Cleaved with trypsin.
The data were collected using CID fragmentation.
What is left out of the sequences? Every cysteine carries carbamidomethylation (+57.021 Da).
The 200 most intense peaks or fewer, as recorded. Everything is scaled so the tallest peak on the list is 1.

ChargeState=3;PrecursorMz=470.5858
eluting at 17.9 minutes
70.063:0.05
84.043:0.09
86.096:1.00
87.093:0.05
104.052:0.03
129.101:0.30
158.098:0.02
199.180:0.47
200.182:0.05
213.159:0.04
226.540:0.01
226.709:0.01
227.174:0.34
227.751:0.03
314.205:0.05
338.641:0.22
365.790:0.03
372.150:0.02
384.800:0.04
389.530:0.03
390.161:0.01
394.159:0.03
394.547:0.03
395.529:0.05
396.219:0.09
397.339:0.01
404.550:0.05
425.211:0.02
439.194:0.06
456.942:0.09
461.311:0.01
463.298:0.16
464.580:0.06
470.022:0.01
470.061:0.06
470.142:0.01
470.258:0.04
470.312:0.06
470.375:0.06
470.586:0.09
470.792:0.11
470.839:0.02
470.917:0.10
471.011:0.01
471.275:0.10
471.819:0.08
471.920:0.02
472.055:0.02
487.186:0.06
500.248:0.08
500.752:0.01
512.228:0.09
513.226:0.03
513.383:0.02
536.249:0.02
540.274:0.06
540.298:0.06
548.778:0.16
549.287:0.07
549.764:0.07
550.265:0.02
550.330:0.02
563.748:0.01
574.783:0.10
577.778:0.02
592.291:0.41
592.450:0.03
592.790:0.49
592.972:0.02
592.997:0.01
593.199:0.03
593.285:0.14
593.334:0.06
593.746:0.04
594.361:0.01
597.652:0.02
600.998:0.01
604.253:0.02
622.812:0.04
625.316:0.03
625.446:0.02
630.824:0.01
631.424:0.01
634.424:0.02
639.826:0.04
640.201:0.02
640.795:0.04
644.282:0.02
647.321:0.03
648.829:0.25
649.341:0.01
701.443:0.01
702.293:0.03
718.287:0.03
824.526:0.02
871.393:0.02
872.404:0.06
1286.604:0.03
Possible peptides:
* LLSPKLDSMSYR (confidence 99%)
Molecular formula: C62H104N16O19S
Monoisotopic mass: 1408.7384 Da
Precursor error: -2.0 ppm
Matched intensity: 52%
Residues the ladder does not order: L6-M9, S10-R12
Peaks accounted for:
imm. P 70.063
imm. L/I 86.096
imm. M 104.052
a2 199.180
a2 isotope 200.182
b2 227.174
b3 314.205
y3 425.211
precursor-H2O+++ 464.580
precursor+++ 470.586
precursor+++ isotope 470.917
y8++ 500.248
y8++ isotope 500.752
y9++ 548.778
y10++ 592.291
y10++ isotope 592.790
b6-H2O 634.424
y11-H2O++ 639.826
y11++ 648.829
y7 871.393